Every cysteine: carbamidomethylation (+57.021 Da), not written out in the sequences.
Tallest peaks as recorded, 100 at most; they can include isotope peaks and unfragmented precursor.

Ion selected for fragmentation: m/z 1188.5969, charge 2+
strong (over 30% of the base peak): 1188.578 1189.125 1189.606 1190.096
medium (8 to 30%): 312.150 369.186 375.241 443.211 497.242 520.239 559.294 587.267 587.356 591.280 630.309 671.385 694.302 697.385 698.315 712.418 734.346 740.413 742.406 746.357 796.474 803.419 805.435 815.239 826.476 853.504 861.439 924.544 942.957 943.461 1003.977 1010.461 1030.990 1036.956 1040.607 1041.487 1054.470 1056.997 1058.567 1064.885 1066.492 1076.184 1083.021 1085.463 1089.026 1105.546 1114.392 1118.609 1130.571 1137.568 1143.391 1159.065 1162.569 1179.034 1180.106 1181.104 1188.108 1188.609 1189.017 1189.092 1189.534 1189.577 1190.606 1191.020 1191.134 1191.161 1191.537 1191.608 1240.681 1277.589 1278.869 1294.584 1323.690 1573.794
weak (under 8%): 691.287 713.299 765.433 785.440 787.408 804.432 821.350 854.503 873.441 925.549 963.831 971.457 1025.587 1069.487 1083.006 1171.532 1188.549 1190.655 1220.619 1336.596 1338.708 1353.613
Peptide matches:
1) IVFLNTDPSIVMTYDAVQNVH (0.20)
2) VEKDPELGFSISGGVGGRGNPFR isolated at M+1 (0.15)
The evidence is split between these peptides.
Precursor neutral mass: 2375.179 Da
Annotated peaks (top candidate): 369.186 y(3); 803.419 b(7); 587.356 b(5); 497.242 y(4); 1180.106 parent-NH3++; 671.385 b(6)-NH3; 1573.794 y(14)

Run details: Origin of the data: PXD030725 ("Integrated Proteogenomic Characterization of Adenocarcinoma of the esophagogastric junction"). The sample was prepared from Homo sapiens. Sample conditions: material: esophagogastric junction tissue. Digestion protease: trypsin. Acquisition instrument: autoflex.